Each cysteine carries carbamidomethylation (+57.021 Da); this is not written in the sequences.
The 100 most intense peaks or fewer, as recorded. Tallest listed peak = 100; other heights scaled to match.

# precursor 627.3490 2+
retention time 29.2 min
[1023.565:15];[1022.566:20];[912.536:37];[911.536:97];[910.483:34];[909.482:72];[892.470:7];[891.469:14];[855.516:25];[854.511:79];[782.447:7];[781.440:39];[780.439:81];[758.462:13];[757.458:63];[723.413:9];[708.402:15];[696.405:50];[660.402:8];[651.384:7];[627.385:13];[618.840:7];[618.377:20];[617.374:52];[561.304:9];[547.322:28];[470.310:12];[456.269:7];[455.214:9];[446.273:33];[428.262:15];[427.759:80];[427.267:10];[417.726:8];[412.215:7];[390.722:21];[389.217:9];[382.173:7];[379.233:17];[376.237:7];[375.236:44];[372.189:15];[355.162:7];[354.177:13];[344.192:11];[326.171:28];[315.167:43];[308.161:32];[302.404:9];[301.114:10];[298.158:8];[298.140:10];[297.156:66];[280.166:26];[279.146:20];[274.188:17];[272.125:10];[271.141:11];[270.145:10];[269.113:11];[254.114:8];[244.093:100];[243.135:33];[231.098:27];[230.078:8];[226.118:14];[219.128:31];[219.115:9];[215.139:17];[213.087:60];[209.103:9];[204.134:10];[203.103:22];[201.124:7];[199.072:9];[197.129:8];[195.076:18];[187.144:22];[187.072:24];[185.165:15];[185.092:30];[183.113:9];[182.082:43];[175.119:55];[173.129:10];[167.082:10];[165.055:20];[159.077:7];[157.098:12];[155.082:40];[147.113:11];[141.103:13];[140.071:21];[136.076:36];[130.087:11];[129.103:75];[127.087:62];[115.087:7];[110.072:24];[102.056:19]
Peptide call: ADGVGPPLTK(gg)GK - almost certain, 99%
Mods: a diglycine remnant of ubiquitin on K10; Elemental formula: C54H92N16O18; Calculated monoisotopic mass: 1252.6775 Da; Mass error: +4.7 ppm; Bond coverage: 10 of 11; Protein: Glutathione S-transferase C-terminal domain-containing protein (GSTCD, Q8NEC7); Organism: Homo sapiens; Measured neutral mass: 1252.683 Da; Order not shown by the fragments: A1-D2
Ions assigned:
m/z 129.103: y(1)-H2O
m/z 130.087: y(1)-NH3
m/z 147.113: y(1)
m/z 159.077: a(2)
m/z 187.072: b(2)
m/z 204.134: y(2)
m/z 244.093: b(3)
m/z 272.125: int. DGV
m/z 379.233: y(6)++
m/z 382.173: b(5)-H2O
m/z 427.759: y(7)++
m/z 428.262: y(3)-H2O
m/z 446.273: y(3)
m/z 456.269: y(8)++
m/z 547.322: y(4)
m/z 618.840: prec-NH3++
m/z 651.384: int. PPLTK(gg)
m/z 660.402: y(5)
m/z 708.402: int. PPLTK(gg)G
m/z 757.458: y(6)
m/z 758.462: y(6) isotope
m/z 854.511: y(7)
m/z 855.516: y(7) isotope
m/z 911.536: y(8)
m/z 912.536: y(8) isotope

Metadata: The sample comes from Homo sapiens. Digestion was done with trypsin. The fragmentation method was HCD, and the measurements were made on Q Exactive.